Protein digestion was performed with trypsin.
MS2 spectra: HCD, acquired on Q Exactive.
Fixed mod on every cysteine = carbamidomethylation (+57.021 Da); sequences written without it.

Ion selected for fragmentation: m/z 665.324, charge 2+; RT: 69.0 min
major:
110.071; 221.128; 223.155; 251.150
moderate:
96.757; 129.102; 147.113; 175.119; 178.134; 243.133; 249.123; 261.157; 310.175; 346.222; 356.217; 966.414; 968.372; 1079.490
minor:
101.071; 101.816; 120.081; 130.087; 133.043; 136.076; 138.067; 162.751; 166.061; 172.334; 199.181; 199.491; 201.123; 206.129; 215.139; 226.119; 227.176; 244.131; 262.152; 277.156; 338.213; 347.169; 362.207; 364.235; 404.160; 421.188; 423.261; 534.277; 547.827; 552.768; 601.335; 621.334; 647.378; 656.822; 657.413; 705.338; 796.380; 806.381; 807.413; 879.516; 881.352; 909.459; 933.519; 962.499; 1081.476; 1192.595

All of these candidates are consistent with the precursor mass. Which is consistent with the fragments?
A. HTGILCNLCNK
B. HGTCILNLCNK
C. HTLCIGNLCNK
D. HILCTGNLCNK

D
Match counts for b and y ions: 7 for A, 7 for B, 8 for C and 13 for D.

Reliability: 99%
Fragment assignments: 147.113 y1, 261.157 y2, 421.188 y3, 534.277 y4, 705.338 y6, 806.381 y7, 966.414 y8, 1079.490 y9, 1192.595 y10, 251.150 b2, 364.235 b3, 796.380 b7, 909.459 b8, 129.102 y1-H2O, 130.087 y1-NH3, 244.131 y2-NH3, 404.160 y3-NH3, 346.222 b3-H2O, 223.155 a2, 656.822 parent-NH3^2+, 199.181 int IL-CO, 227.176 int IL, 110.071 H immonium, 133.043 C(cam) immonium